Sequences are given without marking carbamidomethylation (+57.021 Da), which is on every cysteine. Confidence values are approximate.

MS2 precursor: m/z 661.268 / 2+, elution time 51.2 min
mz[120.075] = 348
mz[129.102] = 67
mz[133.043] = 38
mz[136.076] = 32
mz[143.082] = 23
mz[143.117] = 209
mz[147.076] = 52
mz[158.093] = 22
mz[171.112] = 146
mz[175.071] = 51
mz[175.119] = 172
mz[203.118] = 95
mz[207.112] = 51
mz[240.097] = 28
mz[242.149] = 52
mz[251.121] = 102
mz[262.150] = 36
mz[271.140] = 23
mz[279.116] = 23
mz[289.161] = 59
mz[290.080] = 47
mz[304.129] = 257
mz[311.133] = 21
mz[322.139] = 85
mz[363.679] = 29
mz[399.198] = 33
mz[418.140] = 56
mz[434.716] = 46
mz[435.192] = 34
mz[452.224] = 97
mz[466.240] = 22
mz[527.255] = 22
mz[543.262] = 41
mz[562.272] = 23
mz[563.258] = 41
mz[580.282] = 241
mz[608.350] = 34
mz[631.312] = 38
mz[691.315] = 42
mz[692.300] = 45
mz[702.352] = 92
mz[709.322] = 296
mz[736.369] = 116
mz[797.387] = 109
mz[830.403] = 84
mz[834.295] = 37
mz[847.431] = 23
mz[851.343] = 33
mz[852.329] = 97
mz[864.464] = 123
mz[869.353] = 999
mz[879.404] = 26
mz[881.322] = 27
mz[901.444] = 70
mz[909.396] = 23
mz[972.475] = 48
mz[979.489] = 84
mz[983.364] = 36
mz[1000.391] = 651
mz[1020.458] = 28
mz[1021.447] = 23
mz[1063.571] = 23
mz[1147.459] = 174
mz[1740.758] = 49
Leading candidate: SSFMCEQYNR
ID confidence: 0.99
Elemental formula: C54H80N16O19S2
Intensity explained: 61%
Bonds covered: 8 of 9
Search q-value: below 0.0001
Identified fragments: y1 (175.119); y2 (289.161); y3 (452.224); y4 (580.282); y5 (709.322); y6 (869.353); y7 (1000.391); y8 (1147.459); b2 (175.071); b3 (322.139); y1-NH3 (158.093); y4-H2O (562.272); y4-NH3 (563.258); y5-H2O (691.315); y5-NH3 (692.300); y6-H2O (851.343); y6-NH3 (852.329); y7-NH3 (983.364); b3-H2O (304.129); a2 (147.076); int(FM-CO) (251.121); int(FM) (279.116); int(CE) (290.080); int(CEQ) (418.140); imm. C(cam) (133.043); imm. Y (136.076)

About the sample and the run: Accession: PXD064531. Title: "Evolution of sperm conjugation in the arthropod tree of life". Recorded for this sample: organism: Cuerna striata; material: spermatostyles (pooled from several males); extract: SDS-PAGE gel slice, in-gel tryptic digest; fraction: gel slice 2. Protein digestion was performed with trypsin. The mass spectrometer was Orbitrap Fusion Lumos.